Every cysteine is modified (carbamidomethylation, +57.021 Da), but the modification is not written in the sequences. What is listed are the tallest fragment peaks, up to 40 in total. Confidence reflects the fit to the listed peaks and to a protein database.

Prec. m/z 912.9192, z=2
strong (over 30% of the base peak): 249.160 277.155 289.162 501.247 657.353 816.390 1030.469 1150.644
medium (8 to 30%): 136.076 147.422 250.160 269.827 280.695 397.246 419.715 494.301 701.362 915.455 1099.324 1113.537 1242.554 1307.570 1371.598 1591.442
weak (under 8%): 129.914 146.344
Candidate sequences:
  YLLEEM[+15.9949]DVDSLPDGGR (strong, 90%)
PTMs: oxidation on M6; Calculated mass: 1823.8247 Da; Intensity explained: 61%; Species: Trichoplusia ni; Measured neutral mass: 1823.824 Da; Stretches of unproven order: Y1-L2, L3-M6, S10-L11, P12-D13, G14-R16
Peak assignments: 501.247 [y5], 277.155 [b2], 249.160 [a2], 289.162 [y3], 816.390 [y8], 1030.469 [y10], 915.455 [y9], 701.362 [y7], 136.076 [Imm-Y], 1242.554 [y12-CH4SO], 1371.598 [y13-CH4SO]

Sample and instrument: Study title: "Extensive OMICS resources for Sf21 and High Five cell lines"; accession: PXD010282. Species in the dataset: Spodoptera frugiperda and Trichoplusia ni. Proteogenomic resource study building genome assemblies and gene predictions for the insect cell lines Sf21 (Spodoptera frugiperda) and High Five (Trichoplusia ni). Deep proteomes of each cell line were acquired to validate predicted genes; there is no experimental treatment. The sample: strain: High Five; material: cells; extract: tryptic peptides, high pH reversed-phase prefractionated; method: MaxQuant Andromeda peak list, HCD FTMS. For digestion, trypsin was used. Note that fragments of known charge are reported as if singly charged.